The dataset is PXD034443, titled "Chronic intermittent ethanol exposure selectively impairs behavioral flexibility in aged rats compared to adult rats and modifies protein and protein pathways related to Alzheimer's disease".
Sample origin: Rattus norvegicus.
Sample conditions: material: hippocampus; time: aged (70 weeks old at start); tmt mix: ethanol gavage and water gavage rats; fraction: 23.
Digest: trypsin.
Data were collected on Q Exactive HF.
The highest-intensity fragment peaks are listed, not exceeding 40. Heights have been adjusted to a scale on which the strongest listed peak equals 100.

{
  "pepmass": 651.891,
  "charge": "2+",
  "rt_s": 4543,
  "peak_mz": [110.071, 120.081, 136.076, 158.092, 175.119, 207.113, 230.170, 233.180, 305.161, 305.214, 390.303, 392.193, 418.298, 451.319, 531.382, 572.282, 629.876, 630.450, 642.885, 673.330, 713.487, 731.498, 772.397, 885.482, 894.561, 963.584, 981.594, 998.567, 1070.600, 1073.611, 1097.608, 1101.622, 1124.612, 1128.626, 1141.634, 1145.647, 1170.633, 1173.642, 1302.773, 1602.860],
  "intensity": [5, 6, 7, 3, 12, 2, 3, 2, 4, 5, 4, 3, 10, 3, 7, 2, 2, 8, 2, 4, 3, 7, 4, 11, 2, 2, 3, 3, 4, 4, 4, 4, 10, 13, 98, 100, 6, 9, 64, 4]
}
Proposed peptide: (+304.21)-ILVTYSFR
Probability correct: 0.99
Not ruled out: nothing close
Elemental formula: C56[13C]7H100N12[15N]2O15 | Share of listed intensity explained: 38% | Neutral mass: 1301.767 Da | Order not shown by the fragments: none
Fragment assignments: [(175.119, "y1+"), (572.282, "y4+"), (673.330, "y5+"), (772.397, "y6+"), (885.482, "y7+"), (418.298, "b1+"), (531.382, "b2+"), (630.450, "b3+"), (731.498, "b4+"), (894.561, "b5+"), (981.594, "b6+"), (158.092, "y1-NH3+"), (305.161, "y2-NH3+"), (392.193, "y3-NH3+"), (713.487, "b4-H2O+"), (963.584, "b6-H2O+"), (390.303, "a1+"), (642.885, "precursor-H2O++"), (1302.773, "precursor+"), (120.081, "imm F"), (136.076, "imm Y"), (305.214, "whole tag")]